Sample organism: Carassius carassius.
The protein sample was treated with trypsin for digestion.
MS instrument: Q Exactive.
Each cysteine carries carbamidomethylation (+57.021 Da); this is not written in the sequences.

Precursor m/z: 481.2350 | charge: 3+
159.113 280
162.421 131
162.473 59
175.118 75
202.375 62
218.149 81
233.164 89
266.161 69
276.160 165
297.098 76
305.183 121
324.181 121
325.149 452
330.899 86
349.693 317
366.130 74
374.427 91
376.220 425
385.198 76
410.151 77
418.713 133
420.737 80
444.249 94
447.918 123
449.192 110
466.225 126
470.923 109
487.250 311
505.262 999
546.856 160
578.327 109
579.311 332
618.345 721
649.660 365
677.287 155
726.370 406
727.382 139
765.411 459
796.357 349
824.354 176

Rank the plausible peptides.
1. KHS[Phospho]MLFIEASAK, probability 0.99

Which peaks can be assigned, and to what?
| m/z | ion |
|---|---|
| 218.149 | y2 |
| 266.161 | b2 |
| 305.183 | y3 |
| 376.220 | y4 |
| 466.225 | b4-H3PO4 |
| 487.250 | y5-H2O |
| 505.262 | y5 |
| 579.311 | b5-H3PO4 |
| 618.345 | y6 |
| 677.287 | b5 |
| 726.370 | b6-H3PO4 |
| 765.411 | y7 |
| 796.357 | a6 |
| 824.354 | b6 |

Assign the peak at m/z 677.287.
Peak at m/z 677.287, assigned b5: the first 5 residues (KHSML), charge 1+.

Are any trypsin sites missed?
1; cleavage was missed after K1.